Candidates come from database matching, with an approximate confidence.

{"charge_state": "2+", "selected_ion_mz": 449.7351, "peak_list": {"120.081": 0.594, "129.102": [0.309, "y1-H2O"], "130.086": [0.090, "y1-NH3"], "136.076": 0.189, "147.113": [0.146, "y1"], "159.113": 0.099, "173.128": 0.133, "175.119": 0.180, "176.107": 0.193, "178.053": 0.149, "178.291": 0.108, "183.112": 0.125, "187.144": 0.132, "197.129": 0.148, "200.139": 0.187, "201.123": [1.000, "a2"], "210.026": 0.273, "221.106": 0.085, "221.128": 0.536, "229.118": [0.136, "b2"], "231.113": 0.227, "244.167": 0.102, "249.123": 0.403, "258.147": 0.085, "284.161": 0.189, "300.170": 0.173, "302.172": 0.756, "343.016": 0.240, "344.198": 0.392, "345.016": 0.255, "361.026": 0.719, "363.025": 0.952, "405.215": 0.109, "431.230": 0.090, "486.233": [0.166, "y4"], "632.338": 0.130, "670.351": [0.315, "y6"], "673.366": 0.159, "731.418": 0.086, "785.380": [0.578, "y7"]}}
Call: IDALNE[Dehydrated]NK (strong)
Modified residues: dehydration on E6 | Elemental formula: C38H63N11O14 | Precursor error: +0.1 ppm | Cleavages seen: 4 of 7 | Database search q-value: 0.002 | Order taken from the database: A3-L4, N5-N7

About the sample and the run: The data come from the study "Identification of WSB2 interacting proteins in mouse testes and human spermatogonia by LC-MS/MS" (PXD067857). Organisms in this study: Homo sapiens and Mus musculus. Recorded for this sample: material: spermatogonia cell line lysate; treatment: anti-WSB2 pull-down. Digestion protease: trypsin. For these measurements the instrument was Orbitrap Fusion Lumos. Note that fragments of known charge are reported as if singly charged.